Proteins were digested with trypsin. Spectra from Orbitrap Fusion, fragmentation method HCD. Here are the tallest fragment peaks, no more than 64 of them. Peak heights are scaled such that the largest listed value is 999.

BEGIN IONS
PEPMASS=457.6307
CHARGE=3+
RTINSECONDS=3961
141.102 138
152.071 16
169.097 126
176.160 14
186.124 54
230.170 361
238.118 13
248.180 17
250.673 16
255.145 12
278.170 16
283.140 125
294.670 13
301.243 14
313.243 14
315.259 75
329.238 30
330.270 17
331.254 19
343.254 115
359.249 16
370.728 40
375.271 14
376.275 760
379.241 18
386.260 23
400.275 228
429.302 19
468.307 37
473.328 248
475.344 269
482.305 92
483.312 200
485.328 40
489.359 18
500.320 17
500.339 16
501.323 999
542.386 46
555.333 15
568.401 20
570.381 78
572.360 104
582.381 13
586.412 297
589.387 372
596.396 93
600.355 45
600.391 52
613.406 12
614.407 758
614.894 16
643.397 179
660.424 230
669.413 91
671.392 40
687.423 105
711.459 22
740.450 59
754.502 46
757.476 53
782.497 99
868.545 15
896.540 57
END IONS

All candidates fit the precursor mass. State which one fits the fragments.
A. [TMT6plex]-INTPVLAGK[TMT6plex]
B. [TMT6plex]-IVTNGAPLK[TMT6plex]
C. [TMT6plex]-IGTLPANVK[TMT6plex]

The peptide is [TMT6plex]-IGTLPANVK[TMT6plex] (C). Per candidate, the matched b and y ions number 2 for A, 4 for B and 13 for C.

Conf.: very high, 99%
Peak assignments:
m/z 141.102: PA-CO internal
m/z 169.097: PA internal
m/z 230.170: tag ion
m/z 283.140: PAN internal
m/z 315.259: a1+
m/z 343.254: b1+
m/z 359.249: y1-NH3+
m/z 370.728: y5-NH3++
m/z 376.275: y1+
m/z 379.241: y5++
m/z 400.275: b2+
m/z 473.328: a3+
m/z 475.344: y2+
m/z 483.312: b3-H2O+
m/z 501.323: b3+
m/z 572.360: y3-NH3+
m/z 586.412: a4+
m/z 589.387: y3+
m/z 596.396: b4-H2O+
m/z 614.407: b4+
m/z 643.397: y4-NH3+
m/z 660.424: y4+
m/z 711.459: b5+
m/z 740.450: y5-NH3+
m/z 754.502: a6+
m/z 757.476: y5+
m/z 782.497: b6+
m/z 868.545: a7+
m/z 896.540: b7+